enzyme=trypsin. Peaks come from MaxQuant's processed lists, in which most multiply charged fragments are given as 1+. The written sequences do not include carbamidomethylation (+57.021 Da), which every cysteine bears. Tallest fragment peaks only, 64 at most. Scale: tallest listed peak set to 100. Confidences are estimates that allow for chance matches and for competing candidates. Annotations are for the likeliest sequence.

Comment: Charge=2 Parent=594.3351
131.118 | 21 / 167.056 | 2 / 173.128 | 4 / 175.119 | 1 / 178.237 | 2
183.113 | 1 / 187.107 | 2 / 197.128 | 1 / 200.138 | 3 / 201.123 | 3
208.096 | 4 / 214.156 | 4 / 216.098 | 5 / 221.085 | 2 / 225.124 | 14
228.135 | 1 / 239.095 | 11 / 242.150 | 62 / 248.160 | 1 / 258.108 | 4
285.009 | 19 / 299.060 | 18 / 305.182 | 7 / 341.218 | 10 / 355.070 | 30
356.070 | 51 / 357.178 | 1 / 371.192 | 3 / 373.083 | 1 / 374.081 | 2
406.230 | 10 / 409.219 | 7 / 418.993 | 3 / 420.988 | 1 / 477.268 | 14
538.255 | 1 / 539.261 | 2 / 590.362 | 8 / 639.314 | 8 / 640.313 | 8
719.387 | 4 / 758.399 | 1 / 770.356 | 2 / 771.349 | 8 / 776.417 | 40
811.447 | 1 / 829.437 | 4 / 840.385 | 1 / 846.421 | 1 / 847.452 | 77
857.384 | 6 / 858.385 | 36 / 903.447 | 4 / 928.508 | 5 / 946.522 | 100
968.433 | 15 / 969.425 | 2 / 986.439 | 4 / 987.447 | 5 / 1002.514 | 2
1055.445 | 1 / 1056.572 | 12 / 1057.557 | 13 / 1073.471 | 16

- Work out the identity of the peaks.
  y10 (946.522) | y9 (847.452) | b2 (242.150) | y8 (776.417) | b2-NH3 (225.124) | y5 (477.268) | y11-NH3 (1057.557) | y11-H2O (1056.572) | b3 (341.218) | y4 (406.230) | y3 (305.182) | y10-H2O (928.508) | AGE internal (258.108) | a2 (214.156) | y7 (719.387) | y9-H2O (829.437) | QV-CO internal (200.138) | AGEI internal (371.192) | QV internal (228.135) | y8-H2O (758.399) | VAGE internal (357.178) | y2 (248.160)

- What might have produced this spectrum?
  1) LQVAGEIATGTK - 99%